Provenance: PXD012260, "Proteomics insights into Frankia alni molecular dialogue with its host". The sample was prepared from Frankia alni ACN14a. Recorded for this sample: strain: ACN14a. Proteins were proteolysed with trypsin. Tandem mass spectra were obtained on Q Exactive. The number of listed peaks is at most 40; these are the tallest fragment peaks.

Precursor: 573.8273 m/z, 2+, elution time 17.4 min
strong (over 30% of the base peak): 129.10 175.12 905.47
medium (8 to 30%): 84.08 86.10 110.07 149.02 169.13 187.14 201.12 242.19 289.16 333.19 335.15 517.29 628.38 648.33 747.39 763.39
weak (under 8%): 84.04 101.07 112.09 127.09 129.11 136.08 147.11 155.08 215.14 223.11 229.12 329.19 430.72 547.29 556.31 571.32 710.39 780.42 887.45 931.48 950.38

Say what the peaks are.
y_1 +R = 175.12, y_3 +TG = 333.19, y_5 +VD = 547.29, y_6 +T = 648.33, y_9 +GTV = 905.47, y_10(2+) +K = 517.29, b_2 +LK = 242.19, y_9-H2O = 887.45, immonium K-NH3 = 84.08, immonium L/I = 86.10, immonium R-NH3 = 112.09, immonium R = 129.11

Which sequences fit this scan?
* LKGTVTVDTGR (99%)

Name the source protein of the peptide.
CobW C-terminal domain-containing protein (FRAAL0268, Q0RU00), residues 262 to 272.

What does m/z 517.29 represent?
The ion observed at m/z 517.29 is y_10(2+). It represents the last 10 residues (KGTVTVDTGR), charge 2+.